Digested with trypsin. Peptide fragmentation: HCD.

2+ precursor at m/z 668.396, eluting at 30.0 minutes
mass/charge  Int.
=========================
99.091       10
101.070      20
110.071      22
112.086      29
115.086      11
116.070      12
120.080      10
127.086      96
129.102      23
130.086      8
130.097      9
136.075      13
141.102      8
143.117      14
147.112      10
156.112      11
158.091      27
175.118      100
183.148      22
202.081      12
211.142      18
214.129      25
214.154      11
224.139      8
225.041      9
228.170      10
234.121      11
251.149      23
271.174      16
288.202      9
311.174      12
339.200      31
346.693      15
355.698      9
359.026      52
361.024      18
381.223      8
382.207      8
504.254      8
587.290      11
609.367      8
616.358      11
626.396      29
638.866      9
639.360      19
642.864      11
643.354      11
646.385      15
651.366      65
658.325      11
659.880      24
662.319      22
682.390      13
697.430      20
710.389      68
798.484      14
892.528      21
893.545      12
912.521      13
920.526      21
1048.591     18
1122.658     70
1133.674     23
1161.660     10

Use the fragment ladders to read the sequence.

The precursor m/z of 668.396 at charge 2+ translates to a neutral mass of 1334.777 Da.

y ladder as read from the C-terminus, with water plus a proton (19.018) as the base:
y1 175.118: +156.100 = R
y2 288.202: +113.084 = L/I
y? 626.396: +338.194 = a gap (residues unknown)
y? 697.430: +71.034 = A
y? 798.484: +101.054 = T
y? 912.521: +114.037 = N
y? 1122.658: +210.137 = a gap, perhaps L/I + P
Remaining mass between the last y ion and MH+: 213.13 = R with the terminal +57.02

b series, N-terminal end first, starting from the mass of a proton (1.007):
b1 214.129: +213.122 = R with the terminal +57.02
b? 639.360: +425.231 = a gap (residues unknown)
b? 710.389: +71.029 = A
b? 920.526: +210.137 = a gap, perhaps L/I + P
b? 1048.591: +128.065 = Q
b? 1161.660: +113.069 = L/I
Final b -> MH+ less water: 156.11 = R

Combined: (+57.02)-R[210.137 Da]NTA[210.137 Da]QLR. These steps give only the mass of each gap. Mass does not tell L from I, so L stands for either.

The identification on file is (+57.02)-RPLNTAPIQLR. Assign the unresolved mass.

PL weighs 210.137, for the gap of 210.137.
PI weighs 210.137, for the gap of 210.137.
The peptide's calculated mass is 1334.778 Da.

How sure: 85%
Ion assignments: 101.070 [immonium Q], 112.086 [immonium R-NH3], 158.091 [y1-NH3], 175.118 [y1], 183.148 [PL-CO internal], 211.142 [PL internal], 214.129 [b1], 271.174 [y2-NH3], 288.202 [y2], 311.174 [b5-H2O^2+], 339.200 [PIQ internal], 346.693 [b6-H2O^2+], 355.698 [b6^2+], 609.367 [y5-NH3], 626.396 [y5], 639.360 [b5], 659.880 [p-NH3^2+], 697.430 [y6], 710.389 [b6], 798.484 [y7], 892.528 [a8], 912.521 [y8], 920.526 [b8], 1048.591 [b9], 1122.658 [y10], 1133.674 [a10], 1161.660 [b10]